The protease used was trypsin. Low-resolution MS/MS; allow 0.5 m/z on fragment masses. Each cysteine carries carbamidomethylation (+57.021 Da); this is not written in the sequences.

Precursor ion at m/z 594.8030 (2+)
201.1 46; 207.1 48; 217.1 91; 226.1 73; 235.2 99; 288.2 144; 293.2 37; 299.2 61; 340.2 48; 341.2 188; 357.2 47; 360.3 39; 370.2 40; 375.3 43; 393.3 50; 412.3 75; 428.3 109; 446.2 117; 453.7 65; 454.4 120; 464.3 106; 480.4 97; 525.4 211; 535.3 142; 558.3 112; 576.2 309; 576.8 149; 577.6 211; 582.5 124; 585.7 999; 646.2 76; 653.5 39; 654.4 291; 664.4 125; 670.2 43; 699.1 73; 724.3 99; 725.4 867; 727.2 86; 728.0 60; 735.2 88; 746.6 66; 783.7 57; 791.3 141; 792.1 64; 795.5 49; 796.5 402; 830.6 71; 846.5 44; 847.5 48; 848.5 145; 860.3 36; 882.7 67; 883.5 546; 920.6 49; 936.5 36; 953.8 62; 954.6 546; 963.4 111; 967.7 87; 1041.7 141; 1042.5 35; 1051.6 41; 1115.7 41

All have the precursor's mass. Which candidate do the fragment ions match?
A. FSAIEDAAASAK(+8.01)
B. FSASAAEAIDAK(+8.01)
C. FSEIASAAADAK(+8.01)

Which one? B, FSASAAEAIDAK(+8.01). Matching the b and y ions to the spectrum gives 6 for A, 18 for B and 8 for C.

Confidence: 99%
Interpreted peaks: 226.1 [y2] | 341.2 [y3] | 454.4 [y4] | 525.4 [y5] | 654.4 [y6] | 725.4 [y7] | 796.5 [y8] | 883.5 [y9] | 954.6 [y10] | 1041.7 [y11] | 235.2 [b2] | 393.3 [b4] | 464.3 [b5] | 535.3 [b6] | 664.4 [b7] | 735.2 [b8] | 848.5 [b9] | 963.4 [b10] | 936.5 [y10-H2O] | 217.1 [b2-H2O] | 288.2 [b3-H2O] | 375.3 [b4-H2O] | 446.2 [b5-H2O] | 646.2 [b7-H2O] | 830.6 [b9-H2O] | 207.1 [a2] | 585.7 [precursor-H2O++] | 1042.5 [y11 isotope]